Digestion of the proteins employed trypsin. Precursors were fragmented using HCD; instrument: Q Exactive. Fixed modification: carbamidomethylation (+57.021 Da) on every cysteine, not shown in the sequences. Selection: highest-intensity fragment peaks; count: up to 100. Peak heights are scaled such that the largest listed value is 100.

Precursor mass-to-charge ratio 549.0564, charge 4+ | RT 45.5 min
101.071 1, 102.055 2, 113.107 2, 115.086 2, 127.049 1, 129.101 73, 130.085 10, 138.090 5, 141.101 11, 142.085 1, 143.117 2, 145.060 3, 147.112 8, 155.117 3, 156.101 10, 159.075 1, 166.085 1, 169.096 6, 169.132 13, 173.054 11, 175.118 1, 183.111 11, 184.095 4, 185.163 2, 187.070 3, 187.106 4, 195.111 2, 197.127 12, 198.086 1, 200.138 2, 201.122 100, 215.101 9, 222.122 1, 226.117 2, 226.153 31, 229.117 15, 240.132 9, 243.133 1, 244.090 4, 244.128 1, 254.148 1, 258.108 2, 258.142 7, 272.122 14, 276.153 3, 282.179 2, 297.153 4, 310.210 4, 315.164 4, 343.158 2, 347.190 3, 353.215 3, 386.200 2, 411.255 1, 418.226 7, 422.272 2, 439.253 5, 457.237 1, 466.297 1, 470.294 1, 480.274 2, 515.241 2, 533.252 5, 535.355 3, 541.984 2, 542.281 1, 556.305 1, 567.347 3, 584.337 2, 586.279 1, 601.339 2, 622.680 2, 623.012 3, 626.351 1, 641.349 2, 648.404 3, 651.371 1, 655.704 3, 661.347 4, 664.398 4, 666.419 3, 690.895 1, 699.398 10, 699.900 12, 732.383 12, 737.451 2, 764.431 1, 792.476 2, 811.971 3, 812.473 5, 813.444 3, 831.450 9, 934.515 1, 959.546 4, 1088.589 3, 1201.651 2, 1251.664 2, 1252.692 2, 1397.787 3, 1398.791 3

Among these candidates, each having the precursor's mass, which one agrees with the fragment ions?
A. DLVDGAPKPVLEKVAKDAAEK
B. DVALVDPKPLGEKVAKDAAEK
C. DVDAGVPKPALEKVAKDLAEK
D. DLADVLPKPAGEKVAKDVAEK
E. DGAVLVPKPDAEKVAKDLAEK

Best fit: A

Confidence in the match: very high, 99%
Annotated peaks: 102.055 -> imm(E), 129.101 -> y(1)-H2O, 130.085 -> y(1)-NH3, 147.112 -> y(1), 201.122 -> a(2), 226.117 -> internal GAP, 229.117 -> b(2), 244.090 -> internal DGA, 258.108 -> internal DAA, 258.142 -> y(2)-H2O, 272.122 -> internal VDG, 276.153 -> y(2), 310.210 -> internal PVL, 315.164 -> internal AKD, 343.158 -> internal VDGA, 347.190 -> y(3), 386.200 -> internal AKDA, 418.226 -> y(4), 422.272 -> internal PKPV, 439.253 -> internal PVLE, 470.294 -> internal VLEK, 480.274 -> y(9)^2+, 515.241 -> y(5)-H2O, 533.252 -> y(5), 535.355 -> internal PKPVL, 567.347 -> internal PVLEK, 584.337 -> y(17)^3+, 601.339 -> y(11)^2+, 622.680 -> y(18)^3+, 623.012 -> y(18)^3+ iso1, 655.704 -> y(19)^3+, 661.347 -> y(6), 664.398 -> internal PKPVLE, 699.398 -> y(13)^2+, 699.900 -> y(13)^2+ iso1, 732.383 -> y(7), 811.971 -> y(15)^2+, 812.473 -> y(15)^2+ iso1, 813.444 -> y(8)-H2O, 831.450 -> y(8), 959.546 -> y(9), 1088.589 -> y(10), 1397.787 -> y(13), 1398.791 -> y(13) iso1